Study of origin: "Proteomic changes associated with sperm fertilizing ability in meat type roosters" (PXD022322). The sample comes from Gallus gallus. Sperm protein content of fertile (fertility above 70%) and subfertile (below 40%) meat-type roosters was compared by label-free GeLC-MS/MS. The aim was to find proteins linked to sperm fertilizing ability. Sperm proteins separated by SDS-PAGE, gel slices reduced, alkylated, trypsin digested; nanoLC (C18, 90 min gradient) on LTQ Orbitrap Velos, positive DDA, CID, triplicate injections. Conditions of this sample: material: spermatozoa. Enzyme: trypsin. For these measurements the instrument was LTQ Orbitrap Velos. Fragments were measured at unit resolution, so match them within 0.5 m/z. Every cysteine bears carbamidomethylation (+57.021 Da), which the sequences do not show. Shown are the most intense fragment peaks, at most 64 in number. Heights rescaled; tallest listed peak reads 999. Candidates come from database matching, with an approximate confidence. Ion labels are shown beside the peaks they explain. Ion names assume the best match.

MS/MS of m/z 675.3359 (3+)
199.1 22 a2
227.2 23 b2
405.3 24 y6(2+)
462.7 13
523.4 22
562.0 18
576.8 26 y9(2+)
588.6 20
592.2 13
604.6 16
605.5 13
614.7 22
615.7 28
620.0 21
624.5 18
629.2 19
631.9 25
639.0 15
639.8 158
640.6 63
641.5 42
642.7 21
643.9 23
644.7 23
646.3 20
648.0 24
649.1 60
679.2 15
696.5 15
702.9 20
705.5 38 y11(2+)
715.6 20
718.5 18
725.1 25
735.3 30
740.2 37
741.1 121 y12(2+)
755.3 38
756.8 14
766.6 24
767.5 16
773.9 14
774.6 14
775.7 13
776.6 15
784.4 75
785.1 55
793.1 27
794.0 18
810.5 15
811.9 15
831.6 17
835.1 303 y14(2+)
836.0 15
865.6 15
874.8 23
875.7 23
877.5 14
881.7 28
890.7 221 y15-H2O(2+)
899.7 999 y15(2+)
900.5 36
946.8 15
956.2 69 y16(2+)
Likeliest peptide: IIETSAQEEVDVRDTYR
Conf.: 0.99
Calculated monoisotopic mass: 2022.9858 Da
Precursor error: +0.0 ppm
Intensity explained: 57%
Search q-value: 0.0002
Organism: Gallus gallus
Order not shown by the fragments: T4-S5, Q7-E8, E9-D11, V12-R17